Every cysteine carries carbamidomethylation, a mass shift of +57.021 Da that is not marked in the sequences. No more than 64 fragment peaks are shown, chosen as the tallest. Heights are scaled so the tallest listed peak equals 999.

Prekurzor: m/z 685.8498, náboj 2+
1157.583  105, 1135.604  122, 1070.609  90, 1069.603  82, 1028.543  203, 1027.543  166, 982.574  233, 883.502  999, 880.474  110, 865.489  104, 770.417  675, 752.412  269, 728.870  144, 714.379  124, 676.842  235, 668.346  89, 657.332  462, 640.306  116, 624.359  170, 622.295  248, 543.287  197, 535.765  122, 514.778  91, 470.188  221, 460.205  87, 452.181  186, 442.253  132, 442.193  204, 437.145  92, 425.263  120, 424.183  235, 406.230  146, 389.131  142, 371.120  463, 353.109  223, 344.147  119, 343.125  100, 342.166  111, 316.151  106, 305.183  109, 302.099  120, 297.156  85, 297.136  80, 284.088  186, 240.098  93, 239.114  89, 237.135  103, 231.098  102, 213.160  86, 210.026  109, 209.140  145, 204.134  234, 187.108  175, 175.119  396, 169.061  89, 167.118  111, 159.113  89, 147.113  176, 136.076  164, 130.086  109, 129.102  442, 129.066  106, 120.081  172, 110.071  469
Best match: EGDSVLINHTTGK, confident, 99%
Modifications: none
Monoisotopic mass: 1369.6838 Da
Error: +0.9 ppm
Backbone bonds with an ion: 10 of 12
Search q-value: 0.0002
Fragment matches: y8 883.502, y7 770.417, immonium H 110.071, b4-H2O 371.120, y6 657.332, y1-H2O 129.102, y7-H2O 752.412, prec-H2O 2+ 676.842, y2 204.134, y9 982.574, b5-H2O 470.188, y5 543.287, b3-H2O 284.088, y1 147.113, y2-NH3 187.108, y4 406.230, b4 389.131, y8 2+ 442.253, b3 302.099, y6-NH3 640.306, y3 305.183, y1-NH3 130.086, y8-H2O 865.489, y10 iso1 1070.609, internal HT 239.114, b2-H2O 169.061, internal VL 213.160, y10 1069.603

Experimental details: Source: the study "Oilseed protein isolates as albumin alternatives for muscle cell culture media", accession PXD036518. For digestion, trypsin was used. Acquired on Orbitrap Exploris 480 with HCD.